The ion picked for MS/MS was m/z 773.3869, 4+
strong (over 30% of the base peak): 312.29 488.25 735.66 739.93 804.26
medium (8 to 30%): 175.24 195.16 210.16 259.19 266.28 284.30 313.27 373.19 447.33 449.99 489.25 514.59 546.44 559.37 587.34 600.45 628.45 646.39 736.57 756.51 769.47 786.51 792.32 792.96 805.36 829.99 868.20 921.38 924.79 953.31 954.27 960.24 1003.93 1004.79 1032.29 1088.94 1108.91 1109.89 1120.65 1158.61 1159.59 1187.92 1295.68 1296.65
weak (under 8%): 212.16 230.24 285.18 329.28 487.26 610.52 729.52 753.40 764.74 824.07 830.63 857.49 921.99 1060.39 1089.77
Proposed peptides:
- QM(ox)NDVLGTPLSALKHPETDEARFPDHR	99%
PTMs: oxidation on M2; Formula: C132H208N40O44S; Calculated monoisotopic mass: 3089.4989 Da; Explained intensity: 40%; Backbone bonds with an ion: 12 of 26; Protein match: Reiske iron-sulfur protein, mitochondrial (Tb09.211.4700, Q38D40); Residues: 203-229; Order not fixed by the main ion series: Q1-V5, G7-T8, A12-L13, P16-E20, A21-D25
Peak labels: y1 at 175.24; y2 at 312.29; y7 2+ at 449.99; y12 2+ at 735.66; y13 2+ at 804.26; y14 2+ at 868.20; y16 2+ at 960.24; y17 2+ at 1003.93; y18 2+ at 1060.39; y19 2+ at 1108.91; y21 2+ at 1187.92; y21 3+ at 792.32; y22 3+ at 829.99; b3-NH3 at 373.19; b4-H2O at 487.26; b4-NH3 at 488.25; y15 2+ or b17 2+ at 924.79; b4-NH3 isotope at 489.25

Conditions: The sample was obtained from Trypanosoma brucei. Sample details: strain: procyclic form 29-13; material: mitochondrial extract; extract: streptavidin pulldown of biotinylated proteins; genotype: RESC8-TurboID, RESC14 RNAi. Protein digestion was performed with trypsin. Instrument: Orbitrap Fusion Lumos, HCD. Fragment m/z values are accurate only to about 0.5.